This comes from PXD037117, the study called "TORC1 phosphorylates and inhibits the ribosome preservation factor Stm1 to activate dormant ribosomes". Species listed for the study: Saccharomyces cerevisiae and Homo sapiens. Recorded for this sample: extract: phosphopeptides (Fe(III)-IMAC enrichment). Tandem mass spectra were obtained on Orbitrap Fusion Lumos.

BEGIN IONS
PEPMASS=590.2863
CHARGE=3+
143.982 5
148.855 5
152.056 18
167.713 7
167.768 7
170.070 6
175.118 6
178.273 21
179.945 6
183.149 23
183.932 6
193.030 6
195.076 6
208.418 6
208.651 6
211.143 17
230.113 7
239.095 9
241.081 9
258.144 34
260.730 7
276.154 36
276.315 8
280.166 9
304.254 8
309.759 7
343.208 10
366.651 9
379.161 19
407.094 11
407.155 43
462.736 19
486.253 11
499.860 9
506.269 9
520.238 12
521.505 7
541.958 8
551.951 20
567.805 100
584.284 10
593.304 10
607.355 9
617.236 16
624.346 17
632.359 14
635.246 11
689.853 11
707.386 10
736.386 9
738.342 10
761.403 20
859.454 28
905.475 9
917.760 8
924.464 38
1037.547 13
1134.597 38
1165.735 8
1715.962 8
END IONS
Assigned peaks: y2 +EK = 276.15 | y5 +KLD = 632.36 | y6 +E = 761.40 | y7 +Y = 924.46 | y7²⁺ = 462.74 | y8 +L = 1037.55 | y9 +P = 1134.60 | y9²⁺ = 567.81 | y10²⁺ +L = 624.35 | b5 = 635.25 | y2-H2O = 258.14 | y4-H2O = 486.25 | y12-H3PO4²⁺ = 707.39 | b2-NH3 = 241.08 | b3-H2O = 407.09 | b5-H2O = 617.24 | b12-H2O²⁺ = 738.34 | a2 = 230.11 | p-H2O³⁺ = 584.28 | PL-CO internal = 183.15 | PL internal = 211.14
Best candidate: QES[Phospho]PLPLYEKLDEK - firm, 99%
Chemical formula: C76H122N17O29P; Precursor mass error: +2.2 ppm; Intensity explained: 53%; Cleavages seen: 7 of 13; Observed mass: 1767.837 Da; Order not shown by the fragments: Q1-P4, K10-D12, E13-K14